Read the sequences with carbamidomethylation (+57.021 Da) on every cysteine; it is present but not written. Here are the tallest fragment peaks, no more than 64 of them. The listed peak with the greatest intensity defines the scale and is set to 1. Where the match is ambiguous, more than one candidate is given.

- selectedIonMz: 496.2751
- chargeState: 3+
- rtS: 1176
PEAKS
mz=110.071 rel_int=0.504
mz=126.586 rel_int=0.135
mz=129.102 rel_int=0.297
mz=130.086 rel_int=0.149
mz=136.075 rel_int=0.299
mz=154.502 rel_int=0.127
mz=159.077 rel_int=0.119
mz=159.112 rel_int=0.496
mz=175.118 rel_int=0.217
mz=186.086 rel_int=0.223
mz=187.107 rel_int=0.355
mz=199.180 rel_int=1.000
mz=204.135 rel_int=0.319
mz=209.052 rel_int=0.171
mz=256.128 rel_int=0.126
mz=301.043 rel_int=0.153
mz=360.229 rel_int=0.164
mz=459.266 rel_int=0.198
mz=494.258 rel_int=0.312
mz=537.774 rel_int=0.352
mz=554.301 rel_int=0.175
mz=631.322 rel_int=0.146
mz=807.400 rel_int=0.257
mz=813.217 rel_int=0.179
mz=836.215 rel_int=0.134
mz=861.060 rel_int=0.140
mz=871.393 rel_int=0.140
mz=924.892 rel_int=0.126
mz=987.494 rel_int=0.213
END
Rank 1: LLSVSPAHQGHGVGK (prob. 0.90)
PTMs: none
Molecular formula: C65H107N21O19
Calculated mass: 1485.8052 Da
Intensity explained: 58%
From protein: Putative acetyltransferase (NITMOv2_1519, A0A0K2GAI3)
Protein positions: 78-92
Protein's organism: Nitrospira moscoviensis
Order taken from the database: L1-V4, P6-Q9, G10-H11, G12-V13, G14-K15
Matched peaks: 110.071 -> immonium H, 129.102 -> y1-H2O, 130.086 -> y1-NH3, 186.086 -> internal QG, 187.107 -> y2-NH3, 199.180 -> a2, 204.135 -> y2, 256.128 -> internal SPA, 360.229 -> y4, 494.258 -> y10^2+, 537.774 -> y11^2+, 554.301 -> y6, 987.494 -> y10

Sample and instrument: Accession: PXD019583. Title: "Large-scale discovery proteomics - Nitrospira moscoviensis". organism=Nitrospira moscoviensis. Sample details: run type: fraction series; strain: M-1; genome: NZ_CP011801.1; material: cells; medium: NOB mineral salts medium with nitrite; setting: membrane bioreactor, steady state; extract: soluble protein fraction, high pH reversed-phase fractionated; fraction: high pH fraction 8. Proteolysis: trypsin. Analysis was carried out on Q Exactive.